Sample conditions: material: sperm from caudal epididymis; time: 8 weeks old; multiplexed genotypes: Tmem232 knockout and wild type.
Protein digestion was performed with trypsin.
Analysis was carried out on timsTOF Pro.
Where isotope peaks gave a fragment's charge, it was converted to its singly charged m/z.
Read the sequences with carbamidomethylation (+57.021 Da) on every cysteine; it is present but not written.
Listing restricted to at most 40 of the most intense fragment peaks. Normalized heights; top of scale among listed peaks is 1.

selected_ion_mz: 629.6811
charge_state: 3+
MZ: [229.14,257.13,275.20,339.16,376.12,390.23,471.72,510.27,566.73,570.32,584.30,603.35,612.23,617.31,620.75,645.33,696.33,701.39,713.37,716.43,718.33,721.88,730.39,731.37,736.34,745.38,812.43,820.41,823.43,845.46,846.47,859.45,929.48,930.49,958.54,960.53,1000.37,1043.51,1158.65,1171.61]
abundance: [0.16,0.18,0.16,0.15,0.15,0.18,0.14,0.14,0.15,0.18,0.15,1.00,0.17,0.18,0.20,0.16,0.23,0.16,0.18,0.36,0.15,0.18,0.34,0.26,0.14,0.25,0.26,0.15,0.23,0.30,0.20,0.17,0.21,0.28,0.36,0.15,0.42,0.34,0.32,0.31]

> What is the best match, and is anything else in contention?
KLQSCLQALELNVDKK
Reliability: 99%

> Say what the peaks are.
390.23 is y3, 603.35 is y5, 716.43 is y6, 845.46 is y7, 958.54 is y8, 823.43 is y14^2+, 229.14 is b4^2+, 617.31 is b5, 730.39 is b6, 929.48 is b8, 1171.61 is b10, 570.32 is y10-H2O^2+, 713.37 is b6-NH3

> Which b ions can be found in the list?
b4, b5, b6, b8 and b10.

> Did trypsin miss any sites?
Yes; the enzyme missed 2, after K1 and K15.

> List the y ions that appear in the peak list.
y3, y5, y6, y7, y8 and y14.